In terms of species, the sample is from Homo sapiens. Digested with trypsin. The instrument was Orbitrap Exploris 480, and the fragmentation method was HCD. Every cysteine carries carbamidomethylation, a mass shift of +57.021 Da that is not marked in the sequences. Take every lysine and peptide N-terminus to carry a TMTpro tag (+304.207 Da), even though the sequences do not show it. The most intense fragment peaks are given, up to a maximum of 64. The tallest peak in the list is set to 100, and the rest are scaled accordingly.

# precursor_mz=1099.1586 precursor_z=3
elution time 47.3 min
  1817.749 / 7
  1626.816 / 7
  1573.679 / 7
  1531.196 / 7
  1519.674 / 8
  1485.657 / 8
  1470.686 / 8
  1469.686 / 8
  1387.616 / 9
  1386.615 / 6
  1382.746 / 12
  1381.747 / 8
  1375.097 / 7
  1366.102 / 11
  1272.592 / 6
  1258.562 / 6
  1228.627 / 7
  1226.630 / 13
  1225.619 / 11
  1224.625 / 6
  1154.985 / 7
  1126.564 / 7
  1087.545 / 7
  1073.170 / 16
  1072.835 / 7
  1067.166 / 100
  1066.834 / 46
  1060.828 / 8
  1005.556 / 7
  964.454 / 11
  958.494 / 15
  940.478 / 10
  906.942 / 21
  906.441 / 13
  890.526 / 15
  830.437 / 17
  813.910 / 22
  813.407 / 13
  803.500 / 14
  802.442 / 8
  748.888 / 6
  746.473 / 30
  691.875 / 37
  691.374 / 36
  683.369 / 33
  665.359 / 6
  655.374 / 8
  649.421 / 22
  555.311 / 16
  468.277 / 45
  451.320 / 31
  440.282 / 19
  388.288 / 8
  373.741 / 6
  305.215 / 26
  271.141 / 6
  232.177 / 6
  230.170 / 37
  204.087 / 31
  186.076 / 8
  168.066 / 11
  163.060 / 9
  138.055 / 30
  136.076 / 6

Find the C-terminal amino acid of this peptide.
It is lysine (K).

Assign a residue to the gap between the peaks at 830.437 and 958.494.
The distance between the peaks is 128.057, which fits the residue mass of glutamine (Q), 128.059.

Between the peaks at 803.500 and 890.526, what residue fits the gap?
A difference of 87.026 is observed; it matches serine (S), residue mass 87.032.

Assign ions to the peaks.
{"immonium Y": 136.076, "cleaved tag": 305.215, "y4++": 373.741, "a1": 440.282, "y1": 451.320, "b1": 468.277, "b2": 555.311, "y3": 649.421, "a3": 655.374, "b3-H2O": 665.359, "b3": 683.369, "y10++": 691.374, "y10++ isotope": 691.875, "y4": 746.473, "y11++": 748.888, "a4": 802.442, "y5": 803.500, "y12++": 813.407, "y12++ isotope": 813.910, "b4": 830.437, "y6": 890.526, "y14++": 906.441, "y14++ isotope": 906.942, "b5-H2O": 940.478, "b5": 958.494, "y7": 1005.556, "b6": 1087.545, "y10": 1381.747, "y10 isotope": 1382.746, "b9-H3PO4": 1386.615, "b9-H3PO4 isotope": 1387.616}

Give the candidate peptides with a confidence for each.
YSQFQES[+79.9663]DDADEDYGRDSGPPTK [0.99]

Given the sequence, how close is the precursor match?
We calculate m/z 1099.1569, so the error is +1.6 ppm.

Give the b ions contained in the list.
b1, b2, b3, b4, b5 and b6.